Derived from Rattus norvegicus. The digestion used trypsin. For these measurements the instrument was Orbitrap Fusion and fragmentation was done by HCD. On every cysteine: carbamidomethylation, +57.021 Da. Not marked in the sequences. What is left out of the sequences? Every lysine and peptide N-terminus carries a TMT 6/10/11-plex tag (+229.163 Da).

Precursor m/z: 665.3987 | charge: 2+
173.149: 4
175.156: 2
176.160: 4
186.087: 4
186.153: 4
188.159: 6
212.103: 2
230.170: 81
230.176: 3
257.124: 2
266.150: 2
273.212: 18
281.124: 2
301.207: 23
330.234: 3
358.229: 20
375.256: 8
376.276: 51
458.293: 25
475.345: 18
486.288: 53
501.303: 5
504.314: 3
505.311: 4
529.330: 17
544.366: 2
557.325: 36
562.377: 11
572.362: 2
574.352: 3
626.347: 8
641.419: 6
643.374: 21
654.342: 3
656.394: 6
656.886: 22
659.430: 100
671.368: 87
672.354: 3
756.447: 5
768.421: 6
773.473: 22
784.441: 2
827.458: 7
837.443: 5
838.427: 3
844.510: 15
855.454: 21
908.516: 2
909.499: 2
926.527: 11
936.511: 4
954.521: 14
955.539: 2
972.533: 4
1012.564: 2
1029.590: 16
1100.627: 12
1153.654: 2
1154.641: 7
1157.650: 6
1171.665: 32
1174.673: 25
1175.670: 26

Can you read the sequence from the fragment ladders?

At charge 2+, a precursor m/z of 665.3987 gives a neutral mass of 1328.783 Da.

In the y series, reading runs from the C-terminus and begins at water plus a proton (19.018):
y1 376.276: +357.258 = K(+229.16)
y2 475.345: +99.069 = V
y3 562.377: +87.032 = S
y4 659.430: +97.053 = P
y5 773.473: +114.043 = N
y6 844.510: +71.037 = A
y8 1029.590: +185.080 = a gap consistent with A + N, or G + Q
From the last y ion up to MH+: 300.20 = A with the terminal +229.16

Series: b; read from: N-terminus; start: a proton (1.007):
b1 301.207: +300.200 = A with the terminal +229.16
b2 358.229: +57.022 = G
b3 486.288: +128.059 = Q
b4 557.325: +71.037 = A
b5 671.368: +114.043 = N
b6 768.421: +97.053 = P
b7 855.454: +87.033 = S
b8 954.521: +99.067 = V
Whole peptide (MH+, less water) minus the last b ion: 357.26 = K(+229.16)

The spectrum matches AGQANPSVK, whose calculated mass is 1328.782 Da.

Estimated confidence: high, 99%
Assigned peaks: internal-GQ = 186.087, internal-NP = 212.103, whole tag = 230.170, internal-GQA = 257.124, a1 = 273.212, b1 = 301.207, a2 = 330.234, b2 = 358.229, y1 = 376.276, a3 = 458.293, y2 = 475.345, b3 = 486.288, a4 = 529.330, y3-H2O = 544.366, b4 = 557.325, y3 = 562.377, y4-H2O = 641.419, a5 = 643.374, b5-NH3 = 654.342, p-H2O^2 = 656.394, p-NH3^2 = 656.886, y4 = 659.430, b5 = 671.368, y5-NH3 = 756.447, b6 = 768.421, y5 = 773.473, a7 = 827.458, b7-H2O = 837.443, b7-NH3 = 838.427, y6 = 844.510, b7 = 855.454, a8 = 926.527, b8-H2O = 936.511, b8 = 954.521, y7-NH3 = 955.539, y8-NH3 = 1012.564, y8 = 1029.590